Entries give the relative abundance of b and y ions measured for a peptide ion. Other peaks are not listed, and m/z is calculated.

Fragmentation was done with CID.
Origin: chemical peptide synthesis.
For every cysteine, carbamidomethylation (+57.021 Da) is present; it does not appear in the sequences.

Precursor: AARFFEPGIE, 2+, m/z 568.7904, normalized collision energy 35
261.145 | 20 = y2
299.183 | 10 = b3
415.219 | 500 = y4
438.722 | 30 = b8++
446.251 | 10 = b4
495.264 | 1000 = b9++
533.272 | 20 = y9++
544.261 | 60 = y5
593.319 | 80 = b5
722.362 | 640 = b6
838.398 | 10 = y7
876.436 | 60 = b8
989.520 | 160 = b9

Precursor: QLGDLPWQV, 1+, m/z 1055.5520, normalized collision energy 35
527.282 | 40 = b5
529.277 | 1000 = y4
642.361 | 120 = y5
810.414 | 80 = b7
814.409 | 60 = y7
927.493 | 20 = y8
938.473 | 210 = b8

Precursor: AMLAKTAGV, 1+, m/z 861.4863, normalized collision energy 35
316.169 | 160 = b3
387.206 | 300 = b4
475.287 | 160 = y5
515.301 | 250 = b5
546.325 | 140 = y6
616.349 | 600 = b6
659.409 | 150 = y7
687.386 | 1000 = b7
744.407 | 420 = b8

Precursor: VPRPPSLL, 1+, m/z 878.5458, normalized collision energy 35
353.230 | 320 = b3
429.271 | 40 = y4
526.324 | 1000 = y5
634.367 | 70 = b6
682.425 | 560 = y6
747.451 | 340 = b7
779.477 | 50 = y7

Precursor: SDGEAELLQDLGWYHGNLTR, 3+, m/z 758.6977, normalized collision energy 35
260.088 | 20 = b3
349.191 | 20 = y6++
389.130 | 70 = b4
430.722 | 30 = y7++
460.167 | 40 = b5
523.762 | 240 = y8++
552.273 | 310 = y9++
560.315 | 60 = y5
589.210 | 90 = b6
608.815 | 180 = y10++
666.328 | 310 = y11++
697.374 | 60 = y6
702.294 | 150 = b7
730.357 | 710 = y12++
786.900 | 920 = y13++
815.378 | 130 = b8
843.442 | 720 = y14++
857.889 | 10 = b15++
860.437 | 30 = y7
907.963 | 710 = y15++
943.437 | 1000 = b9
999.963 | 20 = b18++
1008.003 | 100 = y17++
1036.513 | 430 = y18++
1046.517 | 20 = y8
1058.464 | 30 = b10
1094.027 | 20 = y19++
1103.538 | 10 = y9
1171.548 | 50 = b11
1216.622 | 20 = y10
1228.569 | 40 = b12

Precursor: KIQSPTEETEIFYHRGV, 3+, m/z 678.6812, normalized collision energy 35
234.638 | 20 = y4++
242.186 | 40 = b2
277.668 | 10 = b5++
316.169 | 40 = y5++
328.192 | 20 = b6++
331.209 | 110 = y3
370.245 | 70 = b3
389.703 | 150 = y6++
392.714 | 20 = b7++
446.245 | 140 = y7++
457.277 | 110 = b4
468.268 | 340 = y4
507.759 | 130 = b9++
510.767 | 30 = y8++
554.330 | 110 = b5
561.291 | 260 = y9++
572.280 | 140 = b10++
625.812 | 80 = y10++
628.822 | 340 = b11++
631.331 | 650 = y5
655.377 | 80 = b6
690.333 | 30 = y11++
702.356 | 70 = b12++
740.857 | 50 = y12++
778.399 | 820 = y6
783.888 | 110 = b13++
784.420 | 200 = b7
789.383 | 420 = y13++
832.899 | 570 = y14++
852.417 | 130 = b14++
891.484 | 260 = y7
896.929 | 520 = y15++
913.463 | 120 = b8
930.468 | 20 = b15++
953.471 | 1000 = y16++
958.979 | 120 = b16++
1014.510 | 240 = b9
1020.526 | 90 = y8
1121.574 | 50 = y9
1143.553 | 280 = b10
1250.616 | 20 = y10
1256.637 | 90 = b11
1403.705 | 30 = b12
1566.769 | 10 = b13

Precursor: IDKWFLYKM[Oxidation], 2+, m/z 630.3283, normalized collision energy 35
285.651 | 41 = y4++
294.148 | 224 = y2
357.213 | 163 = b3
452.225 | 20 = y6++
457.212 | 449 = y3
483.758 | 408 = b7++
516.273 | 1000 = y7++
543.293 | 367 = b4
547.805 | 388 = b8++
570.296 | 428 = y4
573.786 | 265 = y8++
690.361 | 224 = b5
717.364 | 633 = y5
803.445 | 265 = b6
903.443 | 694 = y6
966.508 | 1000 = b7
1031.538 | 82 = y7
1094.603 | 531 = b8

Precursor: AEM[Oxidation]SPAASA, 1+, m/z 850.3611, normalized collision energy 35
416.214 | 440 = y5
435.154 | 30 = b4
503.246 | 150 = y6
532.207 | 20 = b5
603.244 | 210 = b6
650.281 | 140 = y7
674.281 | 1000 = b7
761.313 | 950 = b8
779.324 | 10 = y8

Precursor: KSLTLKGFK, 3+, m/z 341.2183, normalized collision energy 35
240.152 | 40 = y4++
296.694 | 40 = y5++
347.218 | 80 = y6++
351.203 | 120 = y3
403.760 | 80 = y7++
438.271 | 120 = b8++
447.276 | 1000 = y8++

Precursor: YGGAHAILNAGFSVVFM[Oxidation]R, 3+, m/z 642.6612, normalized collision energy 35
235.115 | 20 = y3++
243.608 | 10 = b5++
322.154 | 60 = y2
334.183 | 20 = y5++
377.699 | 40 = y6++
392.211 | 10 = b8++
449.233 | 30 = b9++
451.234 | 100 = y7++
469.223 | 520 = y3
479.744 | 20 = y8++
484.751 | 70 = b10++
486.210 | 40 = b5
513.262 | 100 = b11++
515.263 | 50 = y9++
557.247 | 20 = b6
568.291 | 1000 = y4
572.284 | 100 = y10++
586.796 | 400 = b12++
628.826 | 90 = y11++
630.312 | 440 = b13++
667.360 | 260 = y5
679.846 | 340 = b14++
685.368 | 20 = y12++
720.887 | 260 = y13++
729.380 | 520 = b15++
754.392 | 340 = y6
783.415 | 60 = b8
789.417 | 20 = y14++
802.915 | 70 = b16++
824.935 | 40 = y15++
853.446 | 20 = y16++
876.432 | 140 = b17++
881.956 | 30 = y17++
897.458 | 70 = b9
901.460 | 70 = y7
958.482 | 80 = y8
968.495 | 40 = b10
1025.516 | 90 = b11
1029.519 | 20 = y9
1172.585 | 30 = b12

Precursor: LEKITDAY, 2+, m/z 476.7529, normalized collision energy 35
182.081 | 560 = y1
243.134 | 350 = b2
253.118 | 180 = y2
368.145 | 120 = y3
371.229 | 90 = b3
386.216 | 170 = b7++
420.211 | 10 = y7++
469.193 | 60 = y4
484.313 | 140 = b4
582.277 | 110 = y5
585.361 | 250 = b5
700.388 | 220 = b6
710.372 | 1000 = y6
771.425 | 860 = b7
839.415 | 160 = y7

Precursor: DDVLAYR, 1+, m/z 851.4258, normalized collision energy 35
330.130 | 20 = b3
514.251 | 20 = b5
522.303 | 20 = y4
621.372 | 1000 = y5
677.314 | 20 = b6
736.399 | 420 = y6